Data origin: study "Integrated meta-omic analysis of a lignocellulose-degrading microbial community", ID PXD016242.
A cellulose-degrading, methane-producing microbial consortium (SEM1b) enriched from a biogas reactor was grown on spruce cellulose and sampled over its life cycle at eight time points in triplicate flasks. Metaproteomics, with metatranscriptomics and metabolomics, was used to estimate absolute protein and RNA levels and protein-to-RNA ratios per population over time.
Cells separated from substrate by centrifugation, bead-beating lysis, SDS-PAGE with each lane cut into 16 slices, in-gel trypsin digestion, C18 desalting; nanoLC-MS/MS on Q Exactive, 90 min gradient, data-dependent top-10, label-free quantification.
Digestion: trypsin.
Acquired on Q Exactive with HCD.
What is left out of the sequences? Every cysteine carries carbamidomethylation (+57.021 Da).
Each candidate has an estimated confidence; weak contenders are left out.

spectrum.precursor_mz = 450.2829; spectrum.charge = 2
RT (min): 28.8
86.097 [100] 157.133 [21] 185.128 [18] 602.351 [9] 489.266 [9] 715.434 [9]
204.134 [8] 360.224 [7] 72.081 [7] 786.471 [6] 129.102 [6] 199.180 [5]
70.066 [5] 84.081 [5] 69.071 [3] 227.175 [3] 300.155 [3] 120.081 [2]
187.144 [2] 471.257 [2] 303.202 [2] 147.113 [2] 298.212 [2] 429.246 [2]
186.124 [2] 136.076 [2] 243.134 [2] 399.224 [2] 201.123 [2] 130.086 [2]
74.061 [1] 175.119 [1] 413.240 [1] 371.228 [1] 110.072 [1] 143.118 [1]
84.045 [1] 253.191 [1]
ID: IAIIEGVGK
Posterior probability: 99%
Mods: none
Explained intensity: 90%
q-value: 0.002
From protein: UDP-N-acetylglucosamine 1-carboxyvinyltransferase (murA, A3DHV1)
Position in protein: 352-360
Order not fixed by the main ion series: none
Annotation:
86.097 [100](imm L/I) 157.133 [21](a2) 185.128 [18](b2) 602.351 [9](y6) 489.266 [9](y5) 715.434 [9](y7)
204.134 [8](y2) 360.224 [7](y4) 72.081 [7](imm V) 786.471 [6](y8) 129.102 [6](y1-H2O) 199.180 [5](int. II-CO)
70.066 [5](none) 84.081 [5](imm K-NH3) 69.071 [3](none) 227.175 [3](int. II) 300.155 [3](int. IEG) 120.081 [2](none)
187.144 [2](none) 471.257 [2](y5-H2O) 303.202 [2](y3) 147.113 [2](y1) 298.212 [2](b3) 429.246 [2](none)
186.124 [2](y2-H2O) 136.076 [2](none) 243.134 [2](int. IE) 399.224 [2](int. IEGV) 201.123 [2](none) 130.086 [2](y1-NH3)
74.061 [1](none) 175.119 [1](none) 413.240 [1](int. IIEG) 371.228 [1](none) 110.072 [1](none) 143.118 [1](none)
84.045 [1](imm E-H2O) 253.191 [1](none)